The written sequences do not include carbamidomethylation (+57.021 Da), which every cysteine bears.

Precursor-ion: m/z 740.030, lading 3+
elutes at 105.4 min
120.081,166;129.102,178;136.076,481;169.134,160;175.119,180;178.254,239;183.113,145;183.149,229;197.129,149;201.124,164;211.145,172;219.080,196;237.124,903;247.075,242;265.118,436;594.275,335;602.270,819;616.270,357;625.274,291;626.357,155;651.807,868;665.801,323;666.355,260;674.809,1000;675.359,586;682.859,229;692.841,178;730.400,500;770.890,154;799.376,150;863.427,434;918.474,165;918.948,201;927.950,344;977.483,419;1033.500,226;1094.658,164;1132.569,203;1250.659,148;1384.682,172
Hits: unassigned

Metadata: This sample is of Moorella thermoacetica ATCC 39073 origin. Conditions of this sample: strain: ATCC 39073. Protease used: trypsin. The peptide ions were fragmented by HCD; the mass spectrometer was Orbitrap Fusion Lumos.